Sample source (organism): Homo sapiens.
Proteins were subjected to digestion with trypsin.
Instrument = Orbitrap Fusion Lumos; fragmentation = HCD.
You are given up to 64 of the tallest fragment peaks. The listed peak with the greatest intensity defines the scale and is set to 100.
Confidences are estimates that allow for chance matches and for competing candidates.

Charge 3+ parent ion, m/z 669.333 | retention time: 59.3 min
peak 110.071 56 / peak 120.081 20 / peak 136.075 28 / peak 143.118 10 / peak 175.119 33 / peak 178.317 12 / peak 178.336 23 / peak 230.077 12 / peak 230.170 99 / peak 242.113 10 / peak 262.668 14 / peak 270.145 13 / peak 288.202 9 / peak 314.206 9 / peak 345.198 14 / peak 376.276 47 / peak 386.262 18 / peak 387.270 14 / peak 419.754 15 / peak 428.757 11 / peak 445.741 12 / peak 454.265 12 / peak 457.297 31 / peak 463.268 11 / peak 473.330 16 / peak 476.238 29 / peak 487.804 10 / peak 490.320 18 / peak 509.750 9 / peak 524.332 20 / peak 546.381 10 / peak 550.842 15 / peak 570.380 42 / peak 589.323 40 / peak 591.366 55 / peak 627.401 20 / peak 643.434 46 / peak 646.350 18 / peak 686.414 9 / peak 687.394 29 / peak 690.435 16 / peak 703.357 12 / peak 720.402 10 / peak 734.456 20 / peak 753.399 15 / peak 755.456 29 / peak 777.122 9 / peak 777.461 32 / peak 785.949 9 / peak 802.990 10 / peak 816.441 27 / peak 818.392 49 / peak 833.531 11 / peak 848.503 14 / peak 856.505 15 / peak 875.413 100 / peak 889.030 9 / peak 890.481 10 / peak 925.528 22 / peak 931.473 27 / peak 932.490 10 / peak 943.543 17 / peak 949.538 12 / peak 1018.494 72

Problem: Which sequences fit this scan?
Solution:
#1 [TMT6plex]-DMLGGN[Deamidated]GISDEYHVIR (confidence 99%)

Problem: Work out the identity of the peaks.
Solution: Imm-H (110.071), Imm-Y (136.075), y1 (175.119), internal GGN[Deamidated] (230.077), tag ion (230.170), y4²⁺ (262.668), y2 (288.202), b1 (345.198), y3 (387.270), b2 (476.238), y8²⁺ (509.750), y4 (524.332), b3 (589.323), b4 (646.350), y5 (687.394), b5 (703.357), y6 (816.441), b6 (818.392), b7 (875.413), y7 (931.473), y8 (1018.494)

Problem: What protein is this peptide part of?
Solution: Glutaryl-CoA dehydrogenase, mitochondrial (GCDH, Q92947), residues 387 to 402.

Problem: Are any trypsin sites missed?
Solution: Zero missed sites.

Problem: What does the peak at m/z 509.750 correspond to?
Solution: m/z 509.750 represents y8²⁺, namely the last 8 residues (SDEYHVIR), charge 2+.